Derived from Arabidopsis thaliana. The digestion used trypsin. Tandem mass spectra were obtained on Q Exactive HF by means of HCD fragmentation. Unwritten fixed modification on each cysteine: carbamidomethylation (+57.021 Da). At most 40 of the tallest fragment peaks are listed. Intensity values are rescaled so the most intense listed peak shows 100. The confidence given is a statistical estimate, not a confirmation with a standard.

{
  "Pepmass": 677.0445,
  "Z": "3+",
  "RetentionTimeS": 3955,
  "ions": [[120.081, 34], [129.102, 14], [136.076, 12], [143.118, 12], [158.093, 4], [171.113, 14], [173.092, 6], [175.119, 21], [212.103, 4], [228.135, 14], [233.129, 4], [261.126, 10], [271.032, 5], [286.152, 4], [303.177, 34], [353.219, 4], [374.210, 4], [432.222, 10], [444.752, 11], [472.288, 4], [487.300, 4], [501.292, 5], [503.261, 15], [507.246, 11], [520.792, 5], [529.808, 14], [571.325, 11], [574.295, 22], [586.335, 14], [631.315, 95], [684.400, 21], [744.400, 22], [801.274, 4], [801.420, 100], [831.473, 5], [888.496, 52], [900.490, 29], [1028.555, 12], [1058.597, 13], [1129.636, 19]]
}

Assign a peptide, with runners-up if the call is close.
1) KGQSVAIFGLGAVGLGAAEGAR (firm, 99%)

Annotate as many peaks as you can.
- F immonium, 120.081
- internal VA-CO, 143.118
- y1-NH3, 158.093
- internal VA, 171.113
- y1, 175.119
- internal GLG, 228.135
- y3-NH3, 286.152
- y3, 303.177
- y4, 432.222
- b9++, 444.752
- b10++, 501.292
- y5, 503.261
- b11-H2O++, 520.792
- b11++, 529.808
- b6, 571.325
- y6, 574.295
- y7, 631.315
- b7, 684.400
- y8, 744.400
- y9, 801.420
- b8, 831.473
- b9, 888.496
- y10, 900.490
- y12, 1028.555
- b11, 1058.597
- b12, 1129.636

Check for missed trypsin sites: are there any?
1 missed, following K1.

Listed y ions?
y1, y3, y4, y5, y6, y7, y8, y9, y10 and y12.

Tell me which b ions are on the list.
b6, b7, b8, b9, b10, b11 and b12.

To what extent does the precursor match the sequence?
A theoretical m/z of 677.0445 puts the error at 0.0 ppm.